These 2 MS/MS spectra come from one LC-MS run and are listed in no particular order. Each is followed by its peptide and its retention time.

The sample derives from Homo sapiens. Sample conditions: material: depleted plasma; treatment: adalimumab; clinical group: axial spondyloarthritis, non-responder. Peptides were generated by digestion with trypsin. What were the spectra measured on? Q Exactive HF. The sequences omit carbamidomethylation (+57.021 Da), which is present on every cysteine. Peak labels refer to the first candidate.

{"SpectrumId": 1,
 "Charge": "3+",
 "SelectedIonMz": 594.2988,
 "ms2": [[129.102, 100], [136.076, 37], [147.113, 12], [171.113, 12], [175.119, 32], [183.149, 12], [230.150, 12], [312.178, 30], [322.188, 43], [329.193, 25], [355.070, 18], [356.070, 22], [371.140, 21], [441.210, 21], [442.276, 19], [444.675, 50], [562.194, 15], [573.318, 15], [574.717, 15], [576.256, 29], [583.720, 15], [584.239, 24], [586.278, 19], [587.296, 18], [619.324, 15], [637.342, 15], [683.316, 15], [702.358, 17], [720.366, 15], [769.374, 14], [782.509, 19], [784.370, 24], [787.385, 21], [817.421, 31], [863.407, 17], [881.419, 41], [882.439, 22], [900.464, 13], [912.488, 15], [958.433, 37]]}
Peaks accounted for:
  322.19 y2
  881.42 y7
  175.12 y1
  817.42 y14-H2O(2+)
  584.24 y4
  784.37 y6
  882.44 b8-H2O
  441.21 y7(2+)
  787.39 b7
  863.41 y7-H2O
  720.37 y6-CH4SO
  683.32 y5
  619.32 y5-CH4SO
  769.37 b7-H2O
  900.46 b8
Suggested sequence: EALKESQ(+0.98)LPTVM(+15.99)DFR
How sure: 0.90
Eluted at 55.1 min

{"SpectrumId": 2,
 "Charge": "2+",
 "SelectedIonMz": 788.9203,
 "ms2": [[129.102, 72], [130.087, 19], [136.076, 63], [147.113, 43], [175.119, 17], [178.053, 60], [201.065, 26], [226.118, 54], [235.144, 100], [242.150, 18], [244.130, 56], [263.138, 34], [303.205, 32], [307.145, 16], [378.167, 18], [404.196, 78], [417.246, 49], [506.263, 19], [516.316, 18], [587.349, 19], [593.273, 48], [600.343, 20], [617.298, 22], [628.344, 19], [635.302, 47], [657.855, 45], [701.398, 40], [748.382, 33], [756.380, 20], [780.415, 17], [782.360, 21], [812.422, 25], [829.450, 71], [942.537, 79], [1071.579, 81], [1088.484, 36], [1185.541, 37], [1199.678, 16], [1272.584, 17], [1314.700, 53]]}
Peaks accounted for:
  235.14 a2
  1071.58 y10
  942.54 y9
  129.10 y1-H2O
  829.45 y8
  136.08 imm. Y
  244.13 internal N(+0.98)K
  1314.70 y12
  417.25 y4
  635.30 b5
  657.86 y12(2+)
  147.11 y1
  701.40 y7
  263.14 b2
  748.38 b6
  303.21 y3
  812.42 y8-NH3
  617.30 b5-H2O
  600.34 y11(2+)
  130.09 y1-NH3
  587.35 y6
  506.26 b4
  242.15 internal IQ
  378.17 b3
  516.32 y5
  780.42 prec-NH3(2+)
  1199.68 y11
Suggested sequence: YVN(+0.98)KEIQNAVNGVK
How sure: 0.99
Eluted at 40.5 min